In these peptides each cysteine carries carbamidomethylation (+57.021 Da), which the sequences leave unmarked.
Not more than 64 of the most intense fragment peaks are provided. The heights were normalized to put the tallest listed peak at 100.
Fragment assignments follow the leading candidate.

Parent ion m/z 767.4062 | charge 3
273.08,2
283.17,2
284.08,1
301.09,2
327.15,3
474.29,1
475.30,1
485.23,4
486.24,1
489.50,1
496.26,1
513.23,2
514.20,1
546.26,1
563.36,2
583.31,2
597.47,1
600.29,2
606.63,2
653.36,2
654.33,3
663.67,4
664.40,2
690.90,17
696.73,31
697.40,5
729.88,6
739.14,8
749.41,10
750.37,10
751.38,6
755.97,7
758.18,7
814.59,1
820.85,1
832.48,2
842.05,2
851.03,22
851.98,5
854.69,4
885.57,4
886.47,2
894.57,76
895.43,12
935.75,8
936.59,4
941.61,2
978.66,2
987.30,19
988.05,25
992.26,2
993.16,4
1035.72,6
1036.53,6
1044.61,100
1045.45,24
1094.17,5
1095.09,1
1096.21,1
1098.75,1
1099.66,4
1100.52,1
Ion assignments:
1044.61	y18(2+)
894.57	y16(2+)
696.73	y18(3+)
851.03	y15(2+)
987.30	y17(2+)
690.90	y18-H2O(3+)
1094.17	y19(2+)
854.69	y7
327.15	b3
513.23	b4
941.61	y8
ID: LVNWSCTLNSAISDIEVDK[Label:2H(4)]K[Label:2H(4)]
Probability: 0.99
Other contenders: none in contention
PTMs: a SILAC label on K19 and a SILAC label on K20
Chemical formula: C99H154[2H]8N26O34S
Error: -0.1 ppm
Intensity explained: 57%
Backbone bonds with an ion: 7 of 19
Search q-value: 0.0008
Protein: Valine--tRNA ligase (VARS1, P26640)
Residues: 474-493
Observed mass: 2299.197 Da
Stretches of unproven order: C6-I12, D14-K20

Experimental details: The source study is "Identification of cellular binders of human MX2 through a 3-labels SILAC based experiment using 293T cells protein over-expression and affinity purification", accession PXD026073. Origin (species): Homo sapiens. SILAC-labelled 293T cells transfected with tagged constructs; streptavidin affinity purification; pooled samples on SDS-PAGE, in-gel trypsin digestion; nanoLC C18 reversed phase, Orbitrap Velos Pro, data-dependent Top20 CID. Sample conditions: strain: 293T; material: cell lysate; extract: streptavidin affinity purification. The digestion used trypsin. Mass spectrometer used: LTQ Orbitrap Velos. Fragment m/z values are accurate only to about 0.5.